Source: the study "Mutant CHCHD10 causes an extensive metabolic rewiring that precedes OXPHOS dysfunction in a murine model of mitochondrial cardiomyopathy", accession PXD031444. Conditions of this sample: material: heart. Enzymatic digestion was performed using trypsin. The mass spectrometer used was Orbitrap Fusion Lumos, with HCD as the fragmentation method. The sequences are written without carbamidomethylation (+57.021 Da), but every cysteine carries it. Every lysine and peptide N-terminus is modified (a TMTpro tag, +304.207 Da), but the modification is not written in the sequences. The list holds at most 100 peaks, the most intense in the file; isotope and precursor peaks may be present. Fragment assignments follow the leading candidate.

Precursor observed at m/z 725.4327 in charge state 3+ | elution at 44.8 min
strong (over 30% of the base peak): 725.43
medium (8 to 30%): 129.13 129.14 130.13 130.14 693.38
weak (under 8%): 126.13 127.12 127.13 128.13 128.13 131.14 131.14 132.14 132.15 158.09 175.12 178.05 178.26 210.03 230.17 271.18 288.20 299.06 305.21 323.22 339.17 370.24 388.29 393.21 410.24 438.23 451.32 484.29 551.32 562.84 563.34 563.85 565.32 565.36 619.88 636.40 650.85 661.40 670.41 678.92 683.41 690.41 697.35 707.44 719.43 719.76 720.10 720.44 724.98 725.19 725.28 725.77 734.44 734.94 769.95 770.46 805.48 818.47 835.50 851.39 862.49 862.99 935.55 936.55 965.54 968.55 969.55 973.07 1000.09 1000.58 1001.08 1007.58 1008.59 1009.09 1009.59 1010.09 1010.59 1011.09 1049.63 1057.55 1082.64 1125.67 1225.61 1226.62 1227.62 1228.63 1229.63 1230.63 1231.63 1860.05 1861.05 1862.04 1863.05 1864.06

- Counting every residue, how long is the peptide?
  It has 12 residues.

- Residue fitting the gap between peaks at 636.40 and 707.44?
  The residue mass of alanine (A) is 71.04, which matches the gap of 71.04.

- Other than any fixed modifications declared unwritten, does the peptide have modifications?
  Nope.

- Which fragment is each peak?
  m/z 126.13: reporter
m/z 127.12: reporter
m/z 127.13: reporter
m/z 128.13: reporter
m/z 128.13: reporter
m/z 129.13: reporter
m/z 129.14: reporter
m/z 130.13: reporter
m/z 130.14: reporter
m/z 131.14: reporter
m/z 131.14: reporter
m/z 132.14: reporter
m/z 132.15: reporter
m/z 305.21: whole tag
m/z 451.32: y1
m/z 563.34: b5²⁺
m/z 563.85: b5²⁺+i
m/z 565.36: y2
m/z 619.88: b6²⁺
m/z 636.40: y3
m/z 661.40: b7-H2O²⁺
m/z 670.41: b7²⁺
m/z 690.41: y4-NH3
m/z 707.44: y4
m/z 719.43: prec-H2O³⁺
m/z 719.76: prec-NH3³⁺
m/z 720.10: prec-NH3³⁺+i
m/z 725.43: prec³⁺
m/z 725.77: prec³⁺+i
m/z 734.44: b8²⁺
m/z 734.94: b8²⁺+i
m/z 769.95: b9²⁺
m/z 770.46: b9²⁺+i
m/z 805.48: b10²⁺
m/z 818.47: y5-NH3
m/z 835.50: y5
m/z 862.49: b11²⁺
m/z 862.99: b11²⁺+i
m/z 936.55: y6
m/z 1049.63: y7
m/z 1125.67: b5

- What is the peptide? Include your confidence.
  SKVSDLTQAANK (0.90)

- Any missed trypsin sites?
  1, located after K2.

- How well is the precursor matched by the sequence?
  The theoretical m/z is 725.4369, which gives an error of -5.8 ppm.

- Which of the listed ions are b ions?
  b5, b6, b7, b8, b9, b10 and b11.